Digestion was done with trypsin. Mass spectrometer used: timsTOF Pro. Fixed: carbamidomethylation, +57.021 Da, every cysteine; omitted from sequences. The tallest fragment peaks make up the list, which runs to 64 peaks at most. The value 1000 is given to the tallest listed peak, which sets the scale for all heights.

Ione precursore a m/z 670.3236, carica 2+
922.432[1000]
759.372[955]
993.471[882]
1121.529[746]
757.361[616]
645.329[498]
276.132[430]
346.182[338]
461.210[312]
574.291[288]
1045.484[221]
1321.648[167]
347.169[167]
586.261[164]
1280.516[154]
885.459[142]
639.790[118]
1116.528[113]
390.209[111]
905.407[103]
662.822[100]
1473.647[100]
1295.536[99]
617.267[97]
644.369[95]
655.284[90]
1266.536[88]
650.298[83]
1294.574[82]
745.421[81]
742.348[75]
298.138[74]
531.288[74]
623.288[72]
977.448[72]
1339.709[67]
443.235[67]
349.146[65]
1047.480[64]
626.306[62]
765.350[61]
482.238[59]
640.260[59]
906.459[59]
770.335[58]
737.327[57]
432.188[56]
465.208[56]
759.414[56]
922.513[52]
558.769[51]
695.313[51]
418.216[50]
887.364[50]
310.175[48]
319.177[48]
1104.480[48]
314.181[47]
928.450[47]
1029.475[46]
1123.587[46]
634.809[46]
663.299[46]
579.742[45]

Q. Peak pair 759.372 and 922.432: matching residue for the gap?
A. Difference 163.060, in line with tyrosine (Y) (residue mass 163.063).

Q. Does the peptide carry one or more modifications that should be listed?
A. No, there is none to report.

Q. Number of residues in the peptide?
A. The peptide has 13 residues.

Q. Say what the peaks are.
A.
- 346.18: y3
- 461.21: y4
- 574.29: y5
- 645.33: y6
- 759.37: y7
- 922.43: y8
- 993.47: y9
- 1121.53: y11
- 276.13: b3
- 347.17: b4
- 695.31: b7
- 742.35: y7-NH3
- 905.41: y8-NH3
- 1047.48: y10-NH3
- 319.18: a4
- 349.15: internal AYN

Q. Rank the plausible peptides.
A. AFGAAYNAIDGNR 99%

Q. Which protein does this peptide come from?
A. Si:ch211-215k15.4 (LOC116036022, A0A8D0CX14, Sander lucioperca), residues 60 to 72 (not unique: other genes encoding it, 1).

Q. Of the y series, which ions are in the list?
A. y3, y4, y5, y6, y7, y8, y9 and y11.